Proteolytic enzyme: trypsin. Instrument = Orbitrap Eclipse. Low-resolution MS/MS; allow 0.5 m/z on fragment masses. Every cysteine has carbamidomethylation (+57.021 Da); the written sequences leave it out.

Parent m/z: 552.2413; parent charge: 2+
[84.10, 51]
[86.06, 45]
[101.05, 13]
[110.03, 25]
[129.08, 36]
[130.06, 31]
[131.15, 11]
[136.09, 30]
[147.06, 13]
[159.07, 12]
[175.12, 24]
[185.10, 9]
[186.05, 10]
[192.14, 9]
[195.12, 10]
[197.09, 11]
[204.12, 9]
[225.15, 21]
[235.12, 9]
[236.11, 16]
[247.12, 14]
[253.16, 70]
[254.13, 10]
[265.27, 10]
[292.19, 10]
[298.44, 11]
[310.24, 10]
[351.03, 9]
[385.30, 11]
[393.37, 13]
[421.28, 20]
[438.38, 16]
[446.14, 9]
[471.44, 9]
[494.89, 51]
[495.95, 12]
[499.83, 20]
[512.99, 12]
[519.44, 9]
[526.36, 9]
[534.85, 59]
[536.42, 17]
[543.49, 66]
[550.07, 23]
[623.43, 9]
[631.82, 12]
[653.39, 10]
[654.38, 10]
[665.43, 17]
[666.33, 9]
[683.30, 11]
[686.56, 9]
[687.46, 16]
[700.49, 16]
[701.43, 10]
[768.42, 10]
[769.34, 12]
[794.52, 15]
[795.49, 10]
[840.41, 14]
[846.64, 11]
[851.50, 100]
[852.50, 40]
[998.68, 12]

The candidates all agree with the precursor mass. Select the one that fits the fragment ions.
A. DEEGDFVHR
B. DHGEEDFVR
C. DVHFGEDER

Choice B (DHGEEDFVR).

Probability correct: 99%
Peaks accounted for: y1 175.12 | y4 536.42 | y5 665.43 | y6 794.52 | y7 851.50 | y8²⁺ 494.89 | b2 253.16 | b3 310.24 | b6 683.30 | b2-H2O 235.12 | b3-H2O 292.19 | a2 225.15 | y3 or b4-H2O 421.28 | p-H2O²⁺ 543.49 | Imm-H 110.03 | y5 isotope 666.33 | y6 isotope 795.49 | y7 isotope 852.50